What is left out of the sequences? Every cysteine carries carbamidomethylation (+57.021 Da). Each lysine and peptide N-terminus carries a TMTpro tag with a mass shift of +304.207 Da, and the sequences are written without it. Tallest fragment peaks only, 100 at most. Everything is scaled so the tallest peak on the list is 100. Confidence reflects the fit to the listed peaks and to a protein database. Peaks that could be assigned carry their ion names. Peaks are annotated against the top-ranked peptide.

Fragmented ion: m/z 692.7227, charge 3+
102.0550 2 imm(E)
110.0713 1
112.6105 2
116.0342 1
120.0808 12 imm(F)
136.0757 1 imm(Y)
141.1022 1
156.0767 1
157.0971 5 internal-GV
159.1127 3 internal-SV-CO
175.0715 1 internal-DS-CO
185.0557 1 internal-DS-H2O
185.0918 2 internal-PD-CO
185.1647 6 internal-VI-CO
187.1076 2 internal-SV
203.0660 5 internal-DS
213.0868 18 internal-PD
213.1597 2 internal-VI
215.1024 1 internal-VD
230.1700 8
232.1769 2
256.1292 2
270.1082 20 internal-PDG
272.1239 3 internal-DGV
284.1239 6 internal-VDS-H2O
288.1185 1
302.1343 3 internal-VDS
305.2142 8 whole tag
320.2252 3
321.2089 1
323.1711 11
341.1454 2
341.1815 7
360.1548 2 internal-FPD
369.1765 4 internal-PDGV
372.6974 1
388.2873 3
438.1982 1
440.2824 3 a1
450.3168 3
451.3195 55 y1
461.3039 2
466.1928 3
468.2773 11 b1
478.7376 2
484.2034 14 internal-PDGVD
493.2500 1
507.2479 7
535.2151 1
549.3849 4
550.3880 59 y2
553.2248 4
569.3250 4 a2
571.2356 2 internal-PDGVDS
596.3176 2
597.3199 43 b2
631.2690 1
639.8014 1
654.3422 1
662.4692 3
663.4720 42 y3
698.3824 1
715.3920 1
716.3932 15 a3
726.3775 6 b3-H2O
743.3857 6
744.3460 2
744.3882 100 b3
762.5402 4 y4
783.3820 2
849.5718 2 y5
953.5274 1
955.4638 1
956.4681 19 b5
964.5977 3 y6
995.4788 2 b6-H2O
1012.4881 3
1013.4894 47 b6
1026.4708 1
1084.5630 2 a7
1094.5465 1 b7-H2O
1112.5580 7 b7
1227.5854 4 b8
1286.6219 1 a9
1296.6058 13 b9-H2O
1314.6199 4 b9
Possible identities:
#1 YEFPDGVDSVIVK (99%)
Calculated mass: 2075.1436 Da
Mass error: +1.3 ppm
Explained intensity: 84%
Bond coverage: 11 of 12
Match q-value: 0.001
Observed mass: 2075.146 Da
Residues the ladder does not order: P4-D5

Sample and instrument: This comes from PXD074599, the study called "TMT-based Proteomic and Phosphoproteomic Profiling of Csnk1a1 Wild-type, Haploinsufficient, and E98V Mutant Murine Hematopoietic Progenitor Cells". The sample is from Mus musculus. SDS lysis, PAC/SP3 Lys-C/trypsin digestion, TMTpro 16-plex labelling and pooling, Ti-IMAC phosphoenrichment, high-pH fractionation (46 proteome or 12 phospho fractions), Evosep One 60 SPD, Orbitrap Exploris 480 positive Top10 DDA with HCD. Recorded for this sample: material: hematopoietic progenitor cells; extract: total proteome; mixed genotypes: Csnk1a1 wild type, heterozygous floxed, haploinsufficient, E98V mutant; fraction: 28. Proteins were digested with trypsin. Fragmentation by HCD; spectra measured on Orbitrap Exploris 480.